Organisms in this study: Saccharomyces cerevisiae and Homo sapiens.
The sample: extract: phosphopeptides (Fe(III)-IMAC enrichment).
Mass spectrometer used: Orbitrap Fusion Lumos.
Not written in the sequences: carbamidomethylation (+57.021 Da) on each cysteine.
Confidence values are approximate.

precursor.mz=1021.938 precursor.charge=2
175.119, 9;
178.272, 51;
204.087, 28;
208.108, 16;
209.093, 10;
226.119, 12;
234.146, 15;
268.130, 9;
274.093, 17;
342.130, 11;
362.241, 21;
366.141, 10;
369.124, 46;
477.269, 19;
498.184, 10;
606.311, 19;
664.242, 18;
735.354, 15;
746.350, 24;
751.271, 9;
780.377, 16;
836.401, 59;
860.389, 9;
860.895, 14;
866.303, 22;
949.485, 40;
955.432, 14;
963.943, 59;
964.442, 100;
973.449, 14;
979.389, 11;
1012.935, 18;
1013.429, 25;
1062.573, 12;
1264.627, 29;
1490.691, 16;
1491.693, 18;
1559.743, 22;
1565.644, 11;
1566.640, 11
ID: QPCPS(ph)ESDIITEEDKSK
Confidence in the match: 90%
Runners-up: QPCPSES(ph)DIITEEDKSK (10%)
These differ only in where the modification sits.
Modifications: phosphorylation on S5 | Calculated monoisotopic mass: 2041.8551 Da | Intensity explained: 47% | Backbone bonds with an ion: 10 of 16 | Stretches of unproven order: Q1-P2, C3-E6, S7-D8, S16-K17
Assignments (first sequence): 234.146 = y2, 362.241 = y3, 477.269 = y4, 606.311 = y5, 735.354 = y6, 836.401 = y7, 949.485 = y8, 1062.573 = y9, 1264.627 = y11, 226.119 = b2, 1559.743 = y14-H3PO4, 780.377 = y14-H3PO4^2, 860.389 = y15-H3PO4^2, 208.108 = b2-H2O, 209.093 = b2-NH3, 369.124 = b3-NH3, 1012.935 = p-H2O^2, 1013.429 = p-NH3^2, 860.895 = y15-H3PO4^2+i